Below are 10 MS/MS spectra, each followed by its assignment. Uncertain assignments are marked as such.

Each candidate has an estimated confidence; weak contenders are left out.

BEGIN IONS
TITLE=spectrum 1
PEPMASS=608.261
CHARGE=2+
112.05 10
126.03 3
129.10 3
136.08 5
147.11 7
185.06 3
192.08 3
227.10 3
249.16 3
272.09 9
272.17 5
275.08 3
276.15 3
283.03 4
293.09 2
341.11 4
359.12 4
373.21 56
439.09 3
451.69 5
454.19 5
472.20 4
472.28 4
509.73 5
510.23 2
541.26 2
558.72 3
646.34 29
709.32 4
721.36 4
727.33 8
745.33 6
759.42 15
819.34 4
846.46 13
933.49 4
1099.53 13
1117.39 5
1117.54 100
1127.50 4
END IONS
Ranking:
- S[+79.9663]DSSLSSVPEK [0.99]
Bond coverage: 8 of 10
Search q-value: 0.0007
Protein: Oxysterol-binding protein (A0A913YCV8)
Peak labels:
y1	147.11
y2	276.15
y3	373.21
y4	472.28
y6	646.34
y7	759.42
y8	846.46
y9	933.49
b2	283.03
y1-H2O	129.10
b2-H3PO4	185.06
b3-H3PO4	272.09
b4-H3PO4	359.12
b4-H2O	439.09
b5-H3PO4	472.20
b8-H3PO4	745.33
int PE	227.10

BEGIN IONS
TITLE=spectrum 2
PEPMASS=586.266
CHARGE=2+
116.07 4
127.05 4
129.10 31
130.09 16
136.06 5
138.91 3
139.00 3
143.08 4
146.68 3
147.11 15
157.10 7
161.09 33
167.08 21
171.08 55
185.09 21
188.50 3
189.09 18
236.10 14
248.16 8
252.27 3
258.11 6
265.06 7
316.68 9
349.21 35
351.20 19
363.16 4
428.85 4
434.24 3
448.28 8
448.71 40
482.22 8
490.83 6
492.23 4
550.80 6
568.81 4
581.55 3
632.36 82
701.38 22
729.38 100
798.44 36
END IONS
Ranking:
- TSSPS[+79.9663]PSVTTK [0.99]
Bond coverage: 7 of 10
Protein: Sorting nexin-17 (A0A913WXG4)
Peak labels:
y1	147.11
y2	248.16
y3	349.21
y4	448.28
y6	632.36
y6(2+)	316.68
y8(2+)	448.71
y9(2+)	492.23
b2	189.09
y1-H2O	129.10
y1-NH3	130.09
y7-H3PO4	701.38
y7-H3PO4(2+)	351.20
y8-H3PO4	798.44
b2-H2O	171.08
b3-H2O	258.11
a2	161.09
int SP-CO	157.10
int SP-H2O	167.08
int SP	185.09
int PS[+79.9663]	265.06

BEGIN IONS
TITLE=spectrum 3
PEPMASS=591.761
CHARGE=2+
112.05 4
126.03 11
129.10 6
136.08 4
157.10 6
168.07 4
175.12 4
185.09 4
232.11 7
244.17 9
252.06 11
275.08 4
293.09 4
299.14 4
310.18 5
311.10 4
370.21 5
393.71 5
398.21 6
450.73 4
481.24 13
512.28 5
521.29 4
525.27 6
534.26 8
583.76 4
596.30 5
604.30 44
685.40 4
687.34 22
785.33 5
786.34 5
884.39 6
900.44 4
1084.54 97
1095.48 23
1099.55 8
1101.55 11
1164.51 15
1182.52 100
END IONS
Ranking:
- SPNVT[+79.9663]PTSSGR [0.99]
Bond coverage: 6 of 10
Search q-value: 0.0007
Protein: Intersectin-1-like (A0A913YJZ4)
Peak labels:
y1	175.12
y6	604.30
y7	785.33
y8	884.39
y10	1095.48
b2	185.09
b3	299.14
b4	398.21
y7-H3PO4	687.34
y8-H3PO4(2+)	393.71
y9-H3PO4	900.44
y9-H3PO4(2+)	450.73
b5-H3PO4	481.24
a2	157.10
a4	370.21
precursor	1182.52

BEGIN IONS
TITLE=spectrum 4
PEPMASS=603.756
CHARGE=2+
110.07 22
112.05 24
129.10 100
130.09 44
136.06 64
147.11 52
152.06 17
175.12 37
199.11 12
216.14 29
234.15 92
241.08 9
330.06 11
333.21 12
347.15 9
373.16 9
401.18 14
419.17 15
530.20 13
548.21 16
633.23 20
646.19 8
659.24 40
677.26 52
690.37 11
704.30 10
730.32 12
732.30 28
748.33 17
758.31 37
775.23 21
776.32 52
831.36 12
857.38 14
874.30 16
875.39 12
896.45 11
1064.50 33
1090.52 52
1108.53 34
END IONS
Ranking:
- [-17.0265]-QTS[+79.9663]HEEVVSK [0.75]
- [-17.0265]-QT[+79.9663]SHEEVVSK [0.20]
Protein: SAP domain-containing protein (A0A913X0B7)
Peak labels (best match):
y1	147.11
y2	234.15
y3	333.21
y6	690.37
b5	646.19
b6	775.23
b7	874.30
y1-H2O	129.10
y1-NH3	130.09
y2-H2O	216.14
y8-H3PO4	896.45
b4-H3PO4	419.17
b5-H3PO4	548.21
b6-H3PO4	677.26
b7-H3PO4	776.32
b8-H3PO4	875.39
immonium H	110.07

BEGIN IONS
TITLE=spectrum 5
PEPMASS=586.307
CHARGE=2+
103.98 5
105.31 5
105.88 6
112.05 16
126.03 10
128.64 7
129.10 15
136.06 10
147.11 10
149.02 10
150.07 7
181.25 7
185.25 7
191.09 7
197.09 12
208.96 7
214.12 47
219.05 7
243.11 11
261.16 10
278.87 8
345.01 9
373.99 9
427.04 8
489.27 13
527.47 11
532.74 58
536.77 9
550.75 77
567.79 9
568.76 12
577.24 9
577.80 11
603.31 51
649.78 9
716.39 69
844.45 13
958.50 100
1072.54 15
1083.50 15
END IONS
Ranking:
- VNNQLNDLNK [0.99]
Bond coverage: 8 of 9
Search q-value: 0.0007
Protein: Unconventional myosin-VI (A0A913X8S3)
Peak labels:
y1	147.11
y2	261.16
y4	489.27
y5	603.31
y6	716.39
y7	844.45
y8	958.50
y9	1072.54
y9(2+)	536.77
b2	214.12
y1-H2O	129.10
b2-NH3	197.09
precursor-NH3(2+)	577.80
int NQ	243.11

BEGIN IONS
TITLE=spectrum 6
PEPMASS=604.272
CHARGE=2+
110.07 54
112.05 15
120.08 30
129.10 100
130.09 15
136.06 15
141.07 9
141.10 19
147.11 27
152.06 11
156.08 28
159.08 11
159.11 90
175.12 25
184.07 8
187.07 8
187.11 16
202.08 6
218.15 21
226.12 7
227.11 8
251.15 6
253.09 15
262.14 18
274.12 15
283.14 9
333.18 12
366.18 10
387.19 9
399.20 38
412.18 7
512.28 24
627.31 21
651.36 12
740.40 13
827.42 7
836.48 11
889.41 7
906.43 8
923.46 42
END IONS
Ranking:
- SVNS[+79.9663]LDIHDK [0.70]
- S[+79.9663]VNSLDIHDK [0.25]
Peak labels (best match):
y1	147.11
y2	262.14
y3	399.20
y4	512.28
y5	627.31
y6	740.40
b2	187.11
y1-H2O	129.10
y1-NH3	130.09
y8-H3PO4	923.46
b3-H2O	283.14
a2	159.11
int IH	251.15
int HD	253.09
int DIH	366.18
immonium H	110.07

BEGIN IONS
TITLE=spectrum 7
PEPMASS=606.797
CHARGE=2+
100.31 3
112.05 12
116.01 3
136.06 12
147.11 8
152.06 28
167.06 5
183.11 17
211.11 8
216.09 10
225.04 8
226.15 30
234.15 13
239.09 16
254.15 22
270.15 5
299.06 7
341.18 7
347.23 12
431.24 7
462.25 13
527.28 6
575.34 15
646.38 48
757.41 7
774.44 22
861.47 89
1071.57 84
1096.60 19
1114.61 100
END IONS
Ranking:
- AS[+79.9663]LSQALDLSK [0.99]
Bond coverage: 8 of 10
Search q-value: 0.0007
Protein: Leucine-rich repeat-containing protein 51 (A0A913XCH6)
Peak labels:
y1	147.11
y2	234.15
y3	347.23
y4	462.25
y5	575.34
y6	646.38
y7	774.44
y8	861.47
y8(2+)	431.24
y7-NH3	757.41
b3-H3PO4	254.15
b4-H3PO4	341.18

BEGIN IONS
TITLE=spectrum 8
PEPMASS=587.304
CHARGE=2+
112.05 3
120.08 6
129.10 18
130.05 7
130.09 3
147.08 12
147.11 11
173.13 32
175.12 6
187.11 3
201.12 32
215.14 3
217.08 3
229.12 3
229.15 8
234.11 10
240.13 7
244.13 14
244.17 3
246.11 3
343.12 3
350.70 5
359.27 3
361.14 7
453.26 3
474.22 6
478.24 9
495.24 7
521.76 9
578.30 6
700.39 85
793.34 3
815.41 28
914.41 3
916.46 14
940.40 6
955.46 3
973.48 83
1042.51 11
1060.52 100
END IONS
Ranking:
- ISGTDPEDVIK [0.99]
Bond coverage: 8 of 10
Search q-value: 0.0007
Protein: EF-hand domain-containing protein (A0A913WPM8)
Peak labels:
y1	147.11
y3	359.27
y6	700.39
y6(2+)	350.70
y7	815.41
y8	916.46
y9	973.48
y10	1060.52
b2	201.12
b5	474.22
b9	914.41
y1-H2O	129.10
y1-NH3	130.09
y9-H2O(2+)	478.24
y10-H2O	1042.51
y10-H2O(2+)	521.76
b3-H2O	240.13
a2	173.13
precursor-H2O(2+)	578.30
int TD	217.08
int SGT	246.11
int SGTD	361.14

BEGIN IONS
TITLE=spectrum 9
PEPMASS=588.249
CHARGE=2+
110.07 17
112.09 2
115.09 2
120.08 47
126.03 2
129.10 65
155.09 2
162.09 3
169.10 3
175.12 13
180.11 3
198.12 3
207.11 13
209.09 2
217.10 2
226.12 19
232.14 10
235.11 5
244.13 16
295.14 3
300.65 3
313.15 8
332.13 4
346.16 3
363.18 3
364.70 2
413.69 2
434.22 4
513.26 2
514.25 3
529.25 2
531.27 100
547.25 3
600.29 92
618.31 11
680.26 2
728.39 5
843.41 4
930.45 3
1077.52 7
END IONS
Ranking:
- FSDKS[+79.9663]PAMGR [0.99]
Bond coverage: 7 of 9
Peak labels:
y1	175.12
y2	232.14
y3	363.18
y4	434.22
y5	531.27
y7(2+)	413.69
b2	235.11
y3-NH3	346.16
y5-NH3	514.25
y6-H3PO4	600.29
y6-H2O	680.26
y6-H3PO4(2+)	300.65
y7-H3PO4	728.39
y7-H3PO4(2+)	364.70
y8-H3PO4	843.41
y9-H3PO4	930.45
b2-H2O	217.10
b3-H2O	332.13
b5-H3PO4	547.25
a2	207.11
int PA	169.10
int DK	244.13
immonium R-NH3	112.09
immonium F	120.08

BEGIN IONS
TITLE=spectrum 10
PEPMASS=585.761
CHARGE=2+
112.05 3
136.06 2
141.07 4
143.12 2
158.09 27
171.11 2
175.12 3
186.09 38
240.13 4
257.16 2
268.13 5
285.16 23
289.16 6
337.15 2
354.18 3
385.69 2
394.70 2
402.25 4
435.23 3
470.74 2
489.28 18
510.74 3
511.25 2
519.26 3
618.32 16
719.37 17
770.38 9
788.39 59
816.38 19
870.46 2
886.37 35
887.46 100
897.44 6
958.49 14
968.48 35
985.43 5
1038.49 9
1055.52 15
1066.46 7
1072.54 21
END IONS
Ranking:
- NAVS[+79.9663]TESLNR [0.98]
Bond coverage: 8 of 9
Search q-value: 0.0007
Peak labels:
y1	175.12
y2	289.16
y3	402.25
y4	489.28
y5	618.32
y6	719.37
y7	886.37
y8	985.43
b2	186.09
b3	285.16
y7-H3PO4	788.39
y7-H3PO4(2+)	394.70
y8-H3PO4	887.46
y9-H3PO4	958.49
b3-NH3	268.13
b4-H3PO4	354.18
a2	158.09
a3	257.16
int AV-CO	143.12
int AV	171.11

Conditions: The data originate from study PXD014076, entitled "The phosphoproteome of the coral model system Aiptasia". Biological source: Exaiptasia diaphana. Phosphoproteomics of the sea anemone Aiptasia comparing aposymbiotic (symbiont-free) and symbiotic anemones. Sample conditions: material: whole anemones; extract: TiO2 phosphopeptide enrichment after high pH fractionation. Cleaved with trypsin. Processing: isotope clusters collapsed and converted to charge 1; other peaks left as measured.